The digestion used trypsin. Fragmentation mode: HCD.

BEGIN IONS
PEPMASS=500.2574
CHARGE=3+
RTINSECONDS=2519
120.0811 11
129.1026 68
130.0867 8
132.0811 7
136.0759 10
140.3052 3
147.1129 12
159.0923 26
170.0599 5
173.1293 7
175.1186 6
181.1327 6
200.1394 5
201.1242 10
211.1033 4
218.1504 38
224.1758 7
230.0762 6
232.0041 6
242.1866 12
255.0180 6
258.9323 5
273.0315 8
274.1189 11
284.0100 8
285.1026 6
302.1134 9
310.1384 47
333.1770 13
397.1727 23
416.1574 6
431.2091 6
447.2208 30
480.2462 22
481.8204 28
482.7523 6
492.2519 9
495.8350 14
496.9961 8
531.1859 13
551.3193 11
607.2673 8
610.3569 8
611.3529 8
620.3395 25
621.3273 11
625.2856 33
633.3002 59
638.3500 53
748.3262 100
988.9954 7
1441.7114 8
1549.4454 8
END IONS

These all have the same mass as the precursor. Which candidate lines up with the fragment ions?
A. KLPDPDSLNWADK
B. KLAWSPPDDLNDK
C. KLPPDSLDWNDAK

The answer is C. Count the b and y ions that match: 5 for A, 2 for B and 10 for C.

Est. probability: 99%
Peak assignments: 147.1129 [y1], 218.1504 [y2], 333.1770 [y3], 447.2208 [y4], 633.3002 [y5], 748.3262 [y6], 431.2091 [y7(2+)], 242.1866 [b2], 551.3193 [b5], 638.3500 [b6], 129.1026 [y1-H2O], 130.0867 [y1-NH3], 200.1394 [y2-H2O], 201.1242 [y2-NH3], 224.1758 [b2-H2O], 620.3395 [b6-H2O], 621.3273 [b6-NH3], 610.3569 [a6], 230.0762 [int ND], 274.1189 [int DW-CO], 302.1134 [int DW], 310.1384 [int PPD], 397.1727 [int PPDS], 416.1574 [int DWN], 531.1859 [int DWND], 625.2856 [int PPDSLD], 159.0923 [immonium W]